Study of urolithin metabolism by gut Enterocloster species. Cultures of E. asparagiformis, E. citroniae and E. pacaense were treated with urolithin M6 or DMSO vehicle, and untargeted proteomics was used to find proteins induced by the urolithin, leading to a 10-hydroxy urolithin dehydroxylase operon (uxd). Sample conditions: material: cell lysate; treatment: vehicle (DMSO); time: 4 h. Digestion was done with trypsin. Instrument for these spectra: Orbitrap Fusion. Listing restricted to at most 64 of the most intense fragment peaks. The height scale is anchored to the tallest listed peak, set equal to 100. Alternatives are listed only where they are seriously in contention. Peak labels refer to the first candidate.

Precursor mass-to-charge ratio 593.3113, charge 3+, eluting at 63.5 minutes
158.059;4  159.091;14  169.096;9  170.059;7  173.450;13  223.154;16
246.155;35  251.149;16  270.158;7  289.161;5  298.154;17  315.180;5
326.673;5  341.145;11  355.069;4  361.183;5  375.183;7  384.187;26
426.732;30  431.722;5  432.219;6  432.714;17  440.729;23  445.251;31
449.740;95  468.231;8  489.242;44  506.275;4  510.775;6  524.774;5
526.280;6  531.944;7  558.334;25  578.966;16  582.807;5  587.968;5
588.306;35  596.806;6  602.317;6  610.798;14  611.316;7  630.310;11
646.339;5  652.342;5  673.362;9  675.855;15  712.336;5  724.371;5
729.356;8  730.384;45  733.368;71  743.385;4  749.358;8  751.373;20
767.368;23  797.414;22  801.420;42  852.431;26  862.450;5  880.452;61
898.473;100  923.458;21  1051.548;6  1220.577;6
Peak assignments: 289.161 y3, 445.251 y5, 558.334 y6, 673.362 y7, 730.384 y8, 801.420 y9, 898.473 y10, 449.740 y10^2, 251.149 b2, 652.342 b6, 326.673 b6^2, 767.368 b7, 384.187 b7^2, 880.452 b8, 440.729 b8^2, 524.774 b10^2, 610.798 b12^2, 749.358 b7-H2O, 375.183 b7-H2O^2, 431.722 b8-H2O^2, 432.219 b8-NH3^2, 223.154 a2, 169.096 int PA, 341.145 int PAGD
Assignment: HIGKDTDIPAGDIGVGGR 99%
PTMs: none
Theoretical neutral mass: 1776.9119 Da
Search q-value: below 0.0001
Likely also present: WKDEGIKATYVGADAR [z=3] - 246.155 y2, 315.180 b2, 361.183 y3, 489.242 y5, 588.306 y6, 729.356 b6, 751.373 y7, 923.458 y9, 1051.548 y10